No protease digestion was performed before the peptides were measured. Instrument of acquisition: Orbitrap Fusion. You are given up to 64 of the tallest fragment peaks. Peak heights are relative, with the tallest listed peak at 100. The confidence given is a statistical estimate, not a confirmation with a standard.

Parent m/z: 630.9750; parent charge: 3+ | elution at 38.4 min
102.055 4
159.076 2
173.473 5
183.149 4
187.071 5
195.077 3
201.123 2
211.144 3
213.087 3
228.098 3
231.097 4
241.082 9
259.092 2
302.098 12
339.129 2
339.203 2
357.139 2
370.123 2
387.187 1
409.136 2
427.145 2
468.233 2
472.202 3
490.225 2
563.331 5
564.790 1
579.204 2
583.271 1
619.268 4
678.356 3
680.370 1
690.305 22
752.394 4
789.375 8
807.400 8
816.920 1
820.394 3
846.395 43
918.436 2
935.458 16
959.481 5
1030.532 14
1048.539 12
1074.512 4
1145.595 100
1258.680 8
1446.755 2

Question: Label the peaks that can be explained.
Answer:
563.331	y4+
678.356	y5+
807.400	y6+
935.458	y7+
468.233	y7++
1048.539	y8+
1145.595	y9+
1258.680	y10+
680.370	y11++
1446.755	y12+
752.394	y13++
816.920	y14++
259.092	b2+
918.436	y7-NH3+
1030.532	y8-H2O+
564.790	y9-NH3++
241.082	b2-H2O+
370.123	b3-H2O+
427.145	b4-H2O+
102.055	a1+
231.097	a2+
183.149	int IP-CO
211.144	int IP
339.203	int PIQ
583.271	int PIQED

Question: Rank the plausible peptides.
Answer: EEEGSTIPIQEDYRKP, almost certain
Another precursor seems to contribute: DADIGVAEAERD, 2+, precursor 630.79. Ions: b2+ 187.071, b3+ 302.098, b5+ 472.202, y4+ 490.225, y5+ 619.268, y6+ 690.305, y7+ 789.375, y8+ 846.395, y9+ 959.481, y10+ 1074.512